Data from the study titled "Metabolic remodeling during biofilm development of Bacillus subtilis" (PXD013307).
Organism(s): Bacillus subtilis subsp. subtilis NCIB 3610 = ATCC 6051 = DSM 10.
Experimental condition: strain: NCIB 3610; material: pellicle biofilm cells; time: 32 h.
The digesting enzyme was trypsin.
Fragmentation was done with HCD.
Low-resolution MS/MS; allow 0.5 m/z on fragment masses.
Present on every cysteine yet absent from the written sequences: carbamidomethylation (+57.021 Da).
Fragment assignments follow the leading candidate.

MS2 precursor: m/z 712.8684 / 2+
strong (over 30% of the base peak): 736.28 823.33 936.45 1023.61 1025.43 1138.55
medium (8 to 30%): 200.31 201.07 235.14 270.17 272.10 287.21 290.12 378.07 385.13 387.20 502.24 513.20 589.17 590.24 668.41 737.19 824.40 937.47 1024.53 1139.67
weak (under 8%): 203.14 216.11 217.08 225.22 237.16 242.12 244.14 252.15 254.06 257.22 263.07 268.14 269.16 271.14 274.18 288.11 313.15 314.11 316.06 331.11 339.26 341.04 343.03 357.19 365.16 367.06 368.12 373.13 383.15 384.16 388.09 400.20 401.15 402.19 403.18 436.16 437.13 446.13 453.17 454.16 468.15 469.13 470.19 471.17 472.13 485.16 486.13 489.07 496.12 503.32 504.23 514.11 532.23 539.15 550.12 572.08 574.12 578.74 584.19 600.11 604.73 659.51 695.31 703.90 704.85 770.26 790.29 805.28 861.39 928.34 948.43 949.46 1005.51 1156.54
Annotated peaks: 235.14 is a2 | 263.07 is b2 | 378.07 is b3
Candidate: DFDVSASLSGTVVK
Est. probability: 90%
Modified residues: none
Chemical formula: C62H101N15O23
Calculated mass: 1423.7195 Da
Precursor error: +1.9 ppm
Explained intensity: 3%
Bond coverage: 2 of 13
From protein: Stage II sporulation protein Q (spoIIQ, P71044)
Position in protein: 131-144
Organism: Bacillus subtilis
Neutral mass: 1423.722 Da
Order not fixed by the main ion series: D1-F2, V4-K14